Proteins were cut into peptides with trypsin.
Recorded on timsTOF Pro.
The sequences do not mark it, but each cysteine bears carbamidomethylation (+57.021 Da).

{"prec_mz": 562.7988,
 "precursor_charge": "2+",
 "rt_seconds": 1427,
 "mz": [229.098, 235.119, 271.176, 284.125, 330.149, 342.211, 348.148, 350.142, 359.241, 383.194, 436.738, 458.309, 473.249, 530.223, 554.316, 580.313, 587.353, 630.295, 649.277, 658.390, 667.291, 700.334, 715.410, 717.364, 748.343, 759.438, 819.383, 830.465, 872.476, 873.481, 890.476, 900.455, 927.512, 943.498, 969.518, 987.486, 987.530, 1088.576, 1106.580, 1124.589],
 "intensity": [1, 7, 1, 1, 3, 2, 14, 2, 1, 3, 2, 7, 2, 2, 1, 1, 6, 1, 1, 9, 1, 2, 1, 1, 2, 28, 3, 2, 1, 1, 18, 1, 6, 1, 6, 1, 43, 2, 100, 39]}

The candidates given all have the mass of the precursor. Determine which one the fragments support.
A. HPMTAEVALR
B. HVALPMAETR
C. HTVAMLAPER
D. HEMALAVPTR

Best fit: A
b and y ions with a match: 9 for A, 1 for B, 1 for C and 1 for D.

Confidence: confident, 99%
Peak labels: 359.241 -> y3; 458.309 -> y4; 587.353 -> y5; 658.390 -> y6; 759.438 -> y7; 890.476 -> y8; 987.530 -> y9; 235.119 -> b2; 667.291 -> b6; 271.176 -> y2-NH3; 342.211 -> y3-NH3; 436.738 -> y8-H2O²⁺; 969.518 -> y9-H2O; 348.148 -> b3-H2O; 649.277 -> b6-H2O; 748.343 -> b7-H2O; 819.383 -> b8-H2O; 1124.589 -> p; 330.149 -> internal PMT